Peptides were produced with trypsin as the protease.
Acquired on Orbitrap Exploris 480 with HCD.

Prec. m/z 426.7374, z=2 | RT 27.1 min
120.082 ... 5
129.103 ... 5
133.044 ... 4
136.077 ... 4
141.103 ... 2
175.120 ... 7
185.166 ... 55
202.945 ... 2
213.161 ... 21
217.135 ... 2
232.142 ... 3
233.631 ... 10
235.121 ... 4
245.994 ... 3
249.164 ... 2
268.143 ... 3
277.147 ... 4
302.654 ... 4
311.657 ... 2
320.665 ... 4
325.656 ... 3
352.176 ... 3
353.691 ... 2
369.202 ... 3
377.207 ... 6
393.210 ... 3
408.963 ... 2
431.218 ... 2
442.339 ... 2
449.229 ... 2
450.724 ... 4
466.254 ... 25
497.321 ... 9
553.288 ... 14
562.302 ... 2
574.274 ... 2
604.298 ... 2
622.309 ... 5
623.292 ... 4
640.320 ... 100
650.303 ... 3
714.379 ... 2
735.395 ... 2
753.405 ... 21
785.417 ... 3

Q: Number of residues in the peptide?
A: Number of residues: 8.

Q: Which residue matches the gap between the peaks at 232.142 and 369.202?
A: The difference is 137.060, which corresponds to histidine (H), residue mass 137.059.

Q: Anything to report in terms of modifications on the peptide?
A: No reportable modification.

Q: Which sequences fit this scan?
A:
#1 VLSSPHGR | firm

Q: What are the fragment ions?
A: y6 640.320, a2 185.166, y4 466.254, y7 753.405, b2 213.161, y5 553.288, y4^2+ 233.631, y1 175.120, y7^2+ 377.207, y6-H2O 622.309, y6^2+ 320.665, y6-NH3 623.292, y5^2+ 277.147, PH internal 235.121, y2 232.142, y5-H2O^2+ 268.143, y3 369.202, y3-NH3 352.176, y7-H2O 735.395, y4-NH3 449.229, y6-H2O^2+ 311.657

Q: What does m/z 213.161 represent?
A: Peak m/z 213.161 -> b2: the first 2 residues (VL), charge 1+.

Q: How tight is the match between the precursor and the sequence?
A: The error is -1.3 ppm relative to the theoretical m/z of 426.7380.